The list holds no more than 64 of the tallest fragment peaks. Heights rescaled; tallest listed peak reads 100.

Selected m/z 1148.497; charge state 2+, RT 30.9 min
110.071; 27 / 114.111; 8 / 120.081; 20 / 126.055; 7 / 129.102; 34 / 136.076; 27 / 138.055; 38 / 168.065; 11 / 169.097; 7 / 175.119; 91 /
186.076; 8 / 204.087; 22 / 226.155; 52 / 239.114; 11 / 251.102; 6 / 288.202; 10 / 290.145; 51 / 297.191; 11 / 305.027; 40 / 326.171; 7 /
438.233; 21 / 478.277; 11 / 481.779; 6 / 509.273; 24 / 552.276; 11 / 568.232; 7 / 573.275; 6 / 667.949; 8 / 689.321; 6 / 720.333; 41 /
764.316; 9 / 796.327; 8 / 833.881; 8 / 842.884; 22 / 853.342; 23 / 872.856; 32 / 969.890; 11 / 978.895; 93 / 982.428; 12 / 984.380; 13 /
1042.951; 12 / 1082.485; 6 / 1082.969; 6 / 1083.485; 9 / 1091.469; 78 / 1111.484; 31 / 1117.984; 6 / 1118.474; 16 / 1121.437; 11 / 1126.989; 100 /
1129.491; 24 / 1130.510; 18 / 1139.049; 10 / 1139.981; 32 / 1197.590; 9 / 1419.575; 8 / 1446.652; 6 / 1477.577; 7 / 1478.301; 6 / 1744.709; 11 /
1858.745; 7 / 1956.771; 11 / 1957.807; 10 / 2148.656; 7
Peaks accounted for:
  110.07 imm H
  136.08 imm Y
  175.12 y1
  226.16 int. PK
  290.15 y2
  438.23 int. PKPD
  552.28 b5
  689.32 b7-NH3
  796.33 y7
  853.34 y8
  872.86 y19++
  969.89 y21-H2O++
  978.90 y21++
  984.38 y9
  1042.95 y22++
  1091.47 y23++
  1121.44 y10
  1139.98 parent-NH3++
  1419.58 y14
  1744.71 y19
  1956.77 y21
Candidate peptides: {"(carb)-APKPDGPGGGPGGSHMGGNYGDDR": "90%"}
PTMs: carbamylation on the N-terminus
Calculated mass: 2294.9723 Da
Species: Homo sapiens
Neutral mass: 2294.979 Da
Order taken from the database: P4-D5, G6-G10, P11-S14, G18-D22

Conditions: organism=Homo sapiens. Sample details: material: kidney tissue; method: LC-MS/MS, Q Exactive HF. The peptides come from proteins digested with trypsin. Fragmentation | HCD.